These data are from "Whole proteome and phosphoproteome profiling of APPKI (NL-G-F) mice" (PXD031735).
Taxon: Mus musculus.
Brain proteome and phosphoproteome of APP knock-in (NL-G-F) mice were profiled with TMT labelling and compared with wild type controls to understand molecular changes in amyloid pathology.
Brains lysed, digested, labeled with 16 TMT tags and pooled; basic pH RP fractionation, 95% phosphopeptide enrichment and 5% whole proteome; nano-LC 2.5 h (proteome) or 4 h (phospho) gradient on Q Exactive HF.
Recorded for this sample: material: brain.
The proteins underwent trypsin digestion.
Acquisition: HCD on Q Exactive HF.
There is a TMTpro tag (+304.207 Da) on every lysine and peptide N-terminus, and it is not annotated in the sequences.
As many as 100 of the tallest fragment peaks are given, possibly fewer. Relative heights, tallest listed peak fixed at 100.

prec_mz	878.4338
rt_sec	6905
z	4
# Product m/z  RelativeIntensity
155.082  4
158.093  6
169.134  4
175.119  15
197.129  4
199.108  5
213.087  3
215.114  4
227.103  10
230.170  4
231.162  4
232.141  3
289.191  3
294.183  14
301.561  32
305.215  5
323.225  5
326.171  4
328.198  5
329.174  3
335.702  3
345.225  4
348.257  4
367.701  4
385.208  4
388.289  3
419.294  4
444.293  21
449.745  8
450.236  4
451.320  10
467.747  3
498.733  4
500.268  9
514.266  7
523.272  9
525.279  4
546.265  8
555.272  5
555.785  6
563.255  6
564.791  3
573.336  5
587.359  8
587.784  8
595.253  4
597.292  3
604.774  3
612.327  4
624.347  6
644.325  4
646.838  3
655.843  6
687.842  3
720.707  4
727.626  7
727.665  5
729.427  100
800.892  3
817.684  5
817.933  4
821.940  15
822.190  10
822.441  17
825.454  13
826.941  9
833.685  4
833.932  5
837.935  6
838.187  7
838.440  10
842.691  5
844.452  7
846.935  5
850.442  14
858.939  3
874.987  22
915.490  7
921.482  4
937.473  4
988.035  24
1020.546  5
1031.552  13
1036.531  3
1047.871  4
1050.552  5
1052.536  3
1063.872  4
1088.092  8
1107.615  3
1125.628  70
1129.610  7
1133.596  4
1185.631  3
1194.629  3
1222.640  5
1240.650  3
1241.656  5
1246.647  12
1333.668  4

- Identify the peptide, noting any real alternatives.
  * RGS(ph)M(ox)NNEM(ox)LSPEVGPVRDPLADGVEVLGR: 99%

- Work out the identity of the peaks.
  y1 = 175.119; y2 = 232.141; y3 = 345.225; y4 = 444.293; y5 = 573.336; y7 = 729.427; y8 = 844.452; y9 = 915.490; y11 = 1125.628; y12 = 1240.650; y16^2 = 825.454; y17^2 = 874.987; y19^2 = 988.035; y20^2 = 1031.552; y21^2 = 1088.092; b1^2 = 231.162; b7^2 = 595.253; y1-NH3 = 158.093; y2-NH3 = 215.114; y3-NH3 = 328.198; y11-H2O = 1107.615; y12-H2O = 1222.640; b3-H3PO4 = 587.359; b3-H3PO4^2 = 294.183; b4-H3PO4^2 = 367.701; b7-H3PO4^2 = 546.265; internal GP = 155.082; internal PV-CO = 169.134; internal PV = 197.129; internal PE-CO = 199.108; internal DP = 213.087; internal PE = 227.103; internal PEV = 326.171; internal GVEV = 385.208; intact tag = 305.215

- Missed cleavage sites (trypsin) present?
  Cleavage did not occur after R1 and R17; the total is 2.

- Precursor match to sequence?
  The calculated value is m/z 878.4315, and the resulting error is +2.6 ppm.

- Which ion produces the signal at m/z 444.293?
  The identity of the m/z 444.293 peak is y4: the last 4 residues (VLGR), charge 1+.